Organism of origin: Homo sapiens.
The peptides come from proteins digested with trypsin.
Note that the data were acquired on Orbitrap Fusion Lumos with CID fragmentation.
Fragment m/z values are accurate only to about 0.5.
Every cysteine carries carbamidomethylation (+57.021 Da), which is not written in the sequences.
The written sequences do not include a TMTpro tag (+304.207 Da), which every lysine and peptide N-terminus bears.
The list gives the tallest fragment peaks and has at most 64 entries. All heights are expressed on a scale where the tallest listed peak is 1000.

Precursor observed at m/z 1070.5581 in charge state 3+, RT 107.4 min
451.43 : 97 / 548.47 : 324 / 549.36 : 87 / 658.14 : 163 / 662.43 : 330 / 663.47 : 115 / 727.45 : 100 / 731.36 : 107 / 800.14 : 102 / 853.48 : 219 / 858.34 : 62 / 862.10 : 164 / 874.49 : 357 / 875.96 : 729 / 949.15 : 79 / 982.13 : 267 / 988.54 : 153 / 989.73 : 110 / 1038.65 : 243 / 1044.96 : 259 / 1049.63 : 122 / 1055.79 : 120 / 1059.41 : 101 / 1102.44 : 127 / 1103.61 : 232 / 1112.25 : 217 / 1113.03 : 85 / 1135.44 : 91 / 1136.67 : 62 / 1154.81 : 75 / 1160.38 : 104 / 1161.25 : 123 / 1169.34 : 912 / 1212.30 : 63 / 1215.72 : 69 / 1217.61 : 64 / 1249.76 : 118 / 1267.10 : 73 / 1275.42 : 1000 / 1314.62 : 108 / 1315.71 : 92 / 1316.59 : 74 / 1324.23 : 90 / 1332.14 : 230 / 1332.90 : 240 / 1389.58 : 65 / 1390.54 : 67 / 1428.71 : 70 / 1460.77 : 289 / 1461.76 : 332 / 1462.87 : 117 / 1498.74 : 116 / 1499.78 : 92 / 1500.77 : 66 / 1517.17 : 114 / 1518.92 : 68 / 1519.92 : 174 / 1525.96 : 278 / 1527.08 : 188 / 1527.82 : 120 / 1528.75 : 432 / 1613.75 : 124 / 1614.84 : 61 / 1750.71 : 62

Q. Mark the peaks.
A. 451.43 [y1 +K], 548.47 [y2 +P], 662.43 [y3 +N], 874.49 [y5 +PD], 988.54 [y6 +N], 1460.77 [y10], 1112.25 [y17 2+], 1389.58 [y21 2+], 727.45 [b3 +QFF], 858.34 [b4 +M], 1102.44 [b6 +ED], 1215.72 [b7 +I], 1314.62 [b8 +V], 1498.74 [b10 +LA], 1217.61 [b18 2+], 1332.14 [b20 2+ +DN], 549.36 [y2 isotope], 663.47 [y3 isotope], 989.73 [y6 isotope], 1499.78 [b10 isotope]

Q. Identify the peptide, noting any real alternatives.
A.
#1 QFFMEDIVLANHPDIFNPDNPK (secure, 99%)

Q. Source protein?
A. Double-strand break repair protein MRE11 (MRE11, P49959), residues 306 to 327.